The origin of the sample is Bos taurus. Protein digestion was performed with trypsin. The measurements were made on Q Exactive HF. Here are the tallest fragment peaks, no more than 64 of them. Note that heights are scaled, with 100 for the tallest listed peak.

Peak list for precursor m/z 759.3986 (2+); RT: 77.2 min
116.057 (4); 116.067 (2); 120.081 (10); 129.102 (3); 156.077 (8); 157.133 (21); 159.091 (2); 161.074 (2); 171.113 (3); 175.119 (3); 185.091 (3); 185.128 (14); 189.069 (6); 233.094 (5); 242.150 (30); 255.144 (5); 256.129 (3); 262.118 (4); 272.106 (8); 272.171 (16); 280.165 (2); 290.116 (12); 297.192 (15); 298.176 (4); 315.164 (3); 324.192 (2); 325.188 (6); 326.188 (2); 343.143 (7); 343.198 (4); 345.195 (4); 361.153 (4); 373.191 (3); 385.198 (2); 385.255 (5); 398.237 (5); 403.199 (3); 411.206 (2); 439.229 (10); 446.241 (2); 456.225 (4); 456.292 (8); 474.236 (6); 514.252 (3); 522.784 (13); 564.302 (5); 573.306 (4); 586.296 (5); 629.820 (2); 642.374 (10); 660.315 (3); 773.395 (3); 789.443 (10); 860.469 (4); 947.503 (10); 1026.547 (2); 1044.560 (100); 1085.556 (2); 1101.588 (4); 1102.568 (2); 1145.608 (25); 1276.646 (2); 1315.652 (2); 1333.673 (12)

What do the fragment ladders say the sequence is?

The 2+ precursor at m/z 759.3986 corresponds to a neutral mass of 1516.783 Da.

Start at 19.018 (water plus a proton) and follow the y series from the C-terminus:
y1 175.119: +156.101 = R
y2 272.171: +97.052 = P
y3 385.255: +113.084 = L/I
y4 456.292: +71.037 = A
y5 642.374: +186.082 = W
y6 789.443: +147.069 = F
y7 860.469: +71.026 = A
y8 947.503: +87.034 = S
y9 1044.560: +97.057 = P
y10 1145.608: +101.048 = T
y11 1276.646: +131.038 = M
y12 1333.673: +57.027 = G
What remains between the final y ion and the whole peptide (MH+)? 184.12 = a gap (could be A + L/I, in either order)

b series, read from the N-terminus, beginning at a proton (1.007):
b2 185.128: +184.121 = a gap (could be A + L/I, in either order)
b3 242.150: +57.022 = G
b4 373.191: +131.041 = M
b5 474.236: +101.045 = T

These steps get as far as [184.121]GMTPSAFWALPR, leaving the gaps open. L = Leu or Ile.

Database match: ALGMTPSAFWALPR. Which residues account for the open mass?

AL weighs 184.121, for the gap of 184.121.
The whole peptide comes to 1516.786 Da, against 1516.783 measured.

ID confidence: near certain
What each peak is: y9 (1044.560), b3 (242.150), y10 (1145.608), a2 (157.133), y2 (272.171), b2 (185.128), y9^2 (522.784), int GMT (290.116), y12 (1333.673), y5 (642.374), y8 (947.503), imm F (120.081), y6 (789.443), y4 (456.292), int GMT-18 (272.106), b5 (474.236), int GM (189.069), y10-18^2 (564.302), int MT (233.094), y2-17 (255.144), y3 (385.255), y7 (860.469), y10^2 (573.306), b5-18 (456.225), a4 (345.195), int LGMT (403.199), int LG (171.113), y1 (175.119), int PS (185.091), b4 (373.191), int PSA (256.129), int PSAFWA (660.315), y11-18^2 (629.820), int GM-28 (161.074), a5 (446.241), imm W (159.091), y12-18 (1315.652), y11 (1276.646), y9-18 (1026.547)